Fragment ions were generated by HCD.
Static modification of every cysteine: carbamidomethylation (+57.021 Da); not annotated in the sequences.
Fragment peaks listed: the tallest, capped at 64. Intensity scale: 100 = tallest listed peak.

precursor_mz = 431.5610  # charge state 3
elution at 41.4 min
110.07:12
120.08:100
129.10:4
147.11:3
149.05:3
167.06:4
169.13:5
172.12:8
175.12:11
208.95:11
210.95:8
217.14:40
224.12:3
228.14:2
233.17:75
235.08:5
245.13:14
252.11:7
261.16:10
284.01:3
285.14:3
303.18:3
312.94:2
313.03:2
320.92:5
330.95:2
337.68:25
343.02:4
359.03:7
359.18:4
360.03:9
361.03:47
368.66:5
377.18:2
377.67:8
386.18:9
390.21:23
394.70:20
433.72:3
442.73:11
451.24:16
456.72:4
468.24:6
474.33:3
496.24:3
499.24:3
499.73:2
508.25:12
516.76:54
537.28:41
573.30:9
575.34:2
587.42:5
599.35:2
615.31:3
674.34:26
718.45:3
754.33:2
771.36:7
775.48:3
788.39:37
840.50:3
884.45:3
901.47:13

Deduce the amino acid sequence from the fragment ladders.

Precursor m/z = 431.5610, charge = 3+, neutral mass = 1291.661 Da.

y series (read from the C-terminus; start 19.018, water plus a proton):
y1 175.12: +156.10 = R
y2 303.18: +128.06 = Q
y3 390.21: +87.03 = S
y4 537.28: +147.07 = F
y5 674.34: +137.06 = H
y6 788.39: +114.05 = N
y7 901.47: +113.08 = L/I
What is left from the last y ion to MH+: 391.20 = a gap of unknown composition

So far the sequence reads (391.20 Da)LNHFSQR, with masses in place of the unread parts. Mass does not tell L from I, so L stands for either.

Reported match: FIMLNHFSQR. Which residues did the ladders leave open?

Gap 391.20 -> FIM (391.193)
The whole peptide comes to 1291.650 Da, against 1291.661 measured.

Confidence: 0.99
Interpreted peaks:
H immonium 110.07
F immonium 120.08
y1 175.12
int. IM-CO 217.14
int. NH-CO 224.12
int. LN 228.14
a2 233.17
int. IM 245.13
int. NH 252.11
b2 261.16
int. HF 285.14
y2 303.18
y5²⁺ 337.68
int. MLN 359.18
y6-NH3²⁺ 386.18
y3 390.21
y6²⁺ 394.70
y7-NH3²⁺ 442.73
y7²⁺ 451.24
int. MLNH 496.24
y8-NH3²⁺ 508.25
y8²⁺ 516.76
y4 537.28
y9²⁺ 573.30
y5 674.34
y6-NH3 771.36
y6 788.39
y7-NH3 884.45
y7 901.47